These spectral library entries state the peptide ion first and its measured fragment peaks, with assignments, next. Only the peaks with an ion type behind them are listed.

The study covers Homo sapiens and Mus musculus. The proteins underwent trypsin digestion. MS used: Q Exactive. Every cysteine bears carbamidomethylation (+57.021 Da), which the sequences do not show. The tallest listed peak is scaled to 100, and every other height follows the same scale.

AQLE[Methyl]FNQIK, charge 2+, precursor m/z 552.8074
- m/z: 101.071 Int.: 14 "immonium Q"
- m/z: 120.081 Int.: 21 "immonium F"
- m/z: 129.102 Int.: 42 "y1-H2O"
- m/z: 130.086 Int.: 12 "y1-NH3"
- m/z: 147.113 Int.: 29 "y1"
- m/z: 183.077 Int.: 54 "b2-NH3"
- m/z: 200.103 Int.: 100 "b2"
- m/z: 313.185 Int.: 14 "b3"
- m/z: 371.230 Int.: 9 "y3-NH3"
- m/z: 390.178 Int.: 11 "int FNQ"
- m/z: 502.298 Int.: 15 "y4"
- m/z: 649.367 Int.: 40 "y5"
- m/z: 792.428 Int.: 40 "y6"
- m/z: 905.510 Int.: 58 "y7"
Conf.: 90%